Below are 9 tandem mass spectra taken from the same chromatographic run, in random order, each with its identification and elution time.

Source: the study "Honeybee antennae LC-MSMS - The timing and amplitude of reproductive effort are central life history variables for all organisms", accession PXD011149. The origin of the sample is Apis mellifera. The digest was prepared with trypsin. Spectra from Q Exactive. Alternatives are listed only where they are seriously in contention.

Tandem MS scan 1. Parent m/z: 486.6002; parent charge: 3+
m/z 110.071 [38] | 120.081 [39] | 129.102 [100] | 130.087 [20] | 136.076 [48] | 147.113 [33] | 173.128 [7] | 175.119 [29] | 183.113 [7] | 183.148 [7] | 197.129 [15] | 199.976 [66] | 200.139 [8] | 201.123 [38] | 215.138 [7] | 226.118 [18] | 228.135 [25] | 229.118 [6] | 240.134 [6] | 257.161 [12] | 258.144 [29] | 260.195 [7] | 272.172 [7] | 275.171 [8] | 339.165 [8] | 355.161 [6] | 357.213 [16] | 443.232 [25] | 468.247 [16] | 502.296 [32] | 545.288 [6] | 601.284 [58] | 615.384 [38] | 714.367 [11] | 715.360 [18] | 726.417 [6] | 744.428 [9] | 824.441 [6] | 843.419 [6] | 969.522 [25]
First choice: KDIEDLELNLQK, 99%
Labelled peaks: y1-H2O at 129.102 | y1-NH3 at 130.087 | y1 at 147.113 | b2-H2O at 226.118 | y2-H2O at 257.161 | y2-NH3 at 258.144 | y2 at 275.171 | b3 at 357.213 | b4-H2O at 468.247 | y4 at 502.296 | b5 at 601.284 | y5 at 615.384 | b6 at 714.367 | y6-H2O at 726.417 | y6 at 744.428 | b7 at 843.419
Recorded at 46.3 min

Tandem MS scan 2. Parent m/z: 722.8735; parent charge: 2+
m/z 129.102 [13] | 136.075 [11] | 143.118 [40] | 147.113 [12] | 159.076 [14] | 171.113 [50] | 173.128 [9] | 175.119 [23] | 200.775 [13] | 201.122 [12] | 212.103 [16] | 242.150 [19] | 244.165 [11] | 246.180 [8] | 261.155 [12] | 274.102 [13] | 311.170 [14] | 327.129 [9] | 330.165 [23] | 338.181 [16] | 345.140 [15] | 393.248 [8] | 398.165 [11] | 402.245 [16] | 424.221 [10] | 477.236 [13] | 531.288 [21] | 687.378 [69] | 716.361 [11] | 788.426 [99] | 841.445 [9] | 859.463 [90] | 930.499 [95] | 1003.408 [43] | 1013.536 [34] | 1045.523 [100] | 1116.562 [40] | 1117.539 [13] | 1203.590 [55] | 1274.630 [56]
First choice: AVASADAATGVEQVR, 99%
Labelled peaks: a2 at 143.118 | int(AS) at 159.076 | b2 at 171.113 | y1 at 175.119 | b3 at 242.150 | int(SAD) at 274.102 | b4-H2O at 311.170 | int(ASAD) at 345.140 | y3 at 402.245 | y4 at 531.288 | y6 at 687.378 | y7 at 788.426 | y8-H2O at 841.445 | y8 at 859.463 | y9 at 930.499 | y10 at 1045.523 | y11 at 1116.562 | y12 at 1203.590 | y13 at 1274.630
Recorded at 17.9 min

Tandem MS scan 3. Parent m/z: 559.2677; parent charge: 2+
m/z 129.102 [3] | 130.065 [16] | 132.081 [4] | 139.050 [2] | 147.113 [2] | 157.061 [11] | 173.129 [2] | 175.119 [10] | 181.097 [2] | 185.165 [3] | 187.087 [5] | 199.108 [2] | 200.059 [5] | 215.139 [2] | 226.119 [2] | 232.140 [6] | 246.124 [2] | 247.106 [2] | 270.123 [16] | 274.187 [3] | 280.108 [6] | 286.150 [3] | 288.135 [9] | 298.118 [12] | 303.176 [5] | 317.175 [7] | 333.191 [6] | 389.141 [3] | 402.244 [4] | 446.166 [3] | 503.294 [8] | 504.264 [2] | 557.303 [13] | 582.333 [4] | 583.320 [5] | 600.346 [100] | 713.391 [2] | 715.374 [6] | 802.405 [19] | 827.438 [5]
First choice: EWSDPTVQR, 99%
Labelled peaks: y1 at 175.119 | int(PT-H2O) at 181.097 | int(PT) at 199.108 | y2-NH3 at 286.150 | a2 at 288.135 | b2-H2O at 298.118 | y2 at 303.176 | y3 at 402.244 | y4 at 503.294 | y5-H2O at 582.333 | y5-NH3 at 583.320 | y5 at 600.346 | y6 at 715.374 | y7 at 802.405
Recorded at 18.7 min

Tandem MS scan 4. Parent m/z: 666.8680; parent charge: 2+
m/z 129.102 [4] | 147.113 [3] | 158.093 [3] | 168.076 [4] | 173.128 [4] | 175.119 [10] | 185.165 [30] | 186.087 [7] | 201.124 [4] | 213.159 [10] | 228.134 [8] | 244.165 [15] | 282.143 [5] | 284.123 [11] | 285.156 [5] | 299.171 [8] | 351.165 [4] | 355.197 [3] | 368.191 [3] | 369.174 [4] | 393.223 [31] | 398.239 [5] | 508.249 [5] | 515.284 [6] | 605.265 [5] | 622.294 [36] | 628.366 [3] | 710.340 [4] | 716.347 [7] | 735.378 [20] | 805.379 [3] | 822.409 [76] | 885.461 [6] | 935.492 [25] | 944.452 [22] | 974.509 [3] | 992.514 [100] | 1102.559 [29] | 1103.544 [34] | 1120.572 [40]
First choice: IVQGLSINDFAR, 99%
Labelled peaks: y1-NH3 at 158.093 | int(LS-CO) at 173.128 | y1 at 175.119 | a2 at 185.165 | int(QG) at 186.087 | int(LS) at 201.124 | b2 at 213.159 | int(VQ) at 228.134 | int(VQG) at 285.156 | int(QGL) at 299.171 | y6++ at 368.191 | y3 at 393.223 | b4 at 398.239 | y4 at 508.249 | y5-NH3 at 605.265 | y5 at 622.294 | y6 at 735.378 | y7-NH3 at 805.379 | y7 at 822.409 | y8 at 935.492 | y9-H2O at 974.509 | y9 at 992.514 | y10-H2O at 1102.559 | y10-NH3 at 1103.544 | y10 at 1120.572
Probably mixed in: KETIEDLDPADAALAAEPK, charge 3, m/z 666.34; its peaks: y1 at 147.113 | y2 at 244.165 | y5 at 515.284 | y6 at 628.366 | b6 at 716.347 | y9 at 885.461 | b8 at 944.452
Recorded at 52.3 min

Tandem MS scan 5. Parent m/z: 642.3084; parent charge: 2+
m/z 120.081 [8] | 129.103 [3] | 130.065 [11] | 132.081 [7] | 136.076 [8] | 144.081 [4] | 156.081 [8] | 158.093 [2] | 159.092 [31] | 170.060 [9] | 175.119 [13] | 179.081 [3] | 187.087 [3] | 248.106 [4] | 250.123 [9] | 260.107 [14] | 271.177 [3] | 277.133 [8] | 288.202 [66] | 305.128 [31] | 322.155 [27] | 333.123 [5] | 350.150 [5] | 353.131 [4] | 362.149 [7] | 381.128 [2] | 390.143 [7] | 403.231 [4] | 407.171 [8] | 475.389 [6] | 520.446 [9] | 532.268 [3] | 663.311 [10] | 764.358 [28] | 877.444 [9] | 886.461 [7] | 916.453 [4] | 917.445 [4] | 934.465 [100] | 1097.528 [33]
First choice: WYGLTMEDIR, 99%
Labelled peaks: Imm-Y at 136.076 | y1-NH3 at 158.093 | Imm-W at 159.092 | y1 at 175.119 | y2-NH3 at 271.177 | y2 at 288.202 | a2 at 322.155 | b2 at 350.150 | y3 at 403.231 | b3 at 407.171 | y4 at 532.268 | y5 at 663.311 | y6 at 764.358 | y7 at 877.444 | y8-H2O at 916.453 | y8-NH3 at 917.445 | y8 at 934.465 | y9 at 1097.528
Recorded at 66.6 min

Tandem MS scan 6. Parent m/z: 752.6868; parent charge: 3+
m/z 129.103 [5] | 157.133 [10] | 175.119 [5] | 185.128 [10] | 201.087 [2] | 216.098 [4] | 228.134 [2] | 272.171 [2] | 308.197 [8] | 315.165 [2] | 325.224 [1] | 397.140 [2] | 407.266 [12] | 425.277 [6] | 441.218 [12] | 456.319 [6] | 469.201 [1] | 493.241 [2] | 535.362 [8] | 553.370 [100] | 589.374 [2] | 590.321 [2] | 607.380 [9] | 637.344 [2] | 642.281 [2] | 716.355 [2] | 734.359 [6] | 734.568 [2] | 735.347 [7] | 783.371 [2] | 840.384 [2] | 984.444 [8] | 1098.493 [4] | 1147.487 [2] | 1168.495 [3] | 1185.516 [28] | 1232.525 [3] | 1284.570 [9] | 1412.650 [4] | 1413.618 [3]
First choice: IAETDSQVQVSNGSGNIDHER, 99%
Labelled peaks: a2 at 157.133 | y1 at 175.119 | b2 at 185.128 | int(SQV) at 315.165 | y3 at 441.218 | y6 at 783.371 | y7 at 840.384 | y9 at 984.444 | y10 at 1098.493 | y11-NH3 at 1168.495 | y11 at 1185.516 | y12 at 1284.570 | y13 at 1412.650
Recorded at 17.8 min

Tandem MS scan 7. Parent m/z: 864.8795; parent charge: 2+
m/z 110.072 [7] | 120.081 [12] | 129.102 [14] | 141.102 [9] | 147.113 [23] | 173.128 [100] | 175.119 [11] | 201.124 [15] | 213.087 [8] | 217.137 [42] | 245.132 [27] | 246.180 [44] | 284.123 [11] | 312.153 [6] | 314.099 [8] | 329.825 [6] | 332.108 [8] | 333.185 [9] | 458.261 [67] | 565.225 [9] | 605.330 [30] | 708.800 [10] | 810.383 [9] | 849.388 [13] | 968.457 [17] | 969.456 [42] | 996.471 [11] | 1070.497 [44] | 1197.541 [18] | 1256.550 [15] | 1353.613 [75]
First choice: SIDDTSNFDEFPDVK, 90%
Labelled peaks: Imm-F at 120.081 | y1-H2O at 129.102 | y1 at 147.113 | a2 at 173.128 | b2 at 201.124 | int(PD) at 213.087 | y2 at 246.180 | int(PDV) at 312.153 | int(DDT-H2O) at 314.099 | int(DDT) at 332.108 | y4 at 458.261 | y5 at 605.330 | y7 at 849.388 | y8 at 996.471 | y10 at 1197.541
Recorded at 54.5 min

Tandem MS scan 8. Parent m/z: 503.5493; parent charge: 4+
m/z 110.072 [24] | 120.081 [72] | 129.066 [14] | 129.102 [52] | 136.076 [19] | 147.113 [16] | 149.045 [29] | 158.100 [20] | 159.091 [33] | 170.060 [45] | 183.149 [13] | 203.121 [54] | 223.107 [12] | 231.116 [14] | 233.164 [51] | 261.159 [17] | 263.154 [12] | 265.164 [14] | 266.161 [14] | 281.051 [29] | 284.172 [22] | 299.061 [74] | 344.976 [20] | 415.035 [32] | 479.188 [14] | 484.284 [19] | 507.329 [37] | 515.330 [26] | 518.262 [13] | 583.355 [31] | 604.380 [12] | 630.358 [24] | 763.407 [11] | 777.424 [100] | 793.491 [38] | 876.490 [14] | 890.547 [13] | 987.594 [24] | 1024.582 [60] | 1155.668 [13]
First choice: FIEQPLKPAPPPIVTVHK, 99%
Labelled peaks: Imm-H at 110.072 | Imm-F at 120.081 | y1-H2O at 129.102 | y1 at 147.113 | a2 at 233.164 | b2 at 261.159 | y2-H2O at 266.161 | y2 at 284.172 | y4 at 484.284 | int(PLKPA) at 507.329 | b4 at 518.262 | y5 at 583.355 | int(PLKPAP) at 604.380 | y7 at 793.491 | y8 at 890.547 | y9 at 987.594 | b9 at 1024.582
Probably mixed in: MVFDVIQR, charge 2, m/z 504.27; its peaks: b2 at 231.116 | y4 at 515.330 | y5 at 630.358 | y6 at 777.424 | y7 at 876.490
Recorded at 42.6 min

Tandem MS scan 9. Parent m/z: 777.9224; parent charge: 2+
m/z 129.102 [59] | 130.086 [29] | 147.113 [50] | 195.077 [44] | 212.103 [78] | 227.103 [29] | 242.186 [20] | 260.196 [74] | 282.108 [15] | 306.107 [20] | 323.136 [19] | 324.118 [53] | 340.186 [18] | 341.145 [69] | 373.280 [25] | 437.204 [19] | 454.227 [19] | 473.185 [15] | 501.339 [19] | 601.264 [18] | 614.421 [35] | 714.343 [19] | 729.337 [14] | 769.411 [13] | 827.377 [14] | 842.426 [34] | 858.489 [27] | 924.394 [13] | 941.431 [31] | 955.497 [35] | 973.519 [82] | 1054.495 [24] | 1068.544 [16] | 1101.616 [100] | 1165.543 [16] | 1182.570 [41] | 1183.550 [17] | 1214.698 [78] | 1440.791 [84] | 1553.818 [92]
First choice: NPELKDEDIQILK, 99%
Labelled peaks: y1-H2O at 129.102 | y1-NH3 at 130.086 | y1 at 147.113 | b2-NH3 at 195.077 | b2 at 212.103 | int(PE) at 227.103 | y2-H2O at 242.186 | y2 at 260.196 | b3-H2O at 323.136 | b3-NH3 at 324.118 | int(PEL) at 340.186 | b3 at 341.145 | y3 at 373.280 | b4-NH3 at 437.204 | b4 at 454.227 | int(DEDI) at 473.185 | y4 at 501.339 | y5 at 614.421 | prec-NH3++ at 769.411 | y7 at 858.489 | b8-NH3 at 924.394 | y8 at 973.519 | b9 at 1054.495 | y9 at 1101.616 | b10-NH3 at 1165.543 | b10 at 1182.570 | y10 at 1214.698 | y12 at 1440.791
Recorded at 39.7 min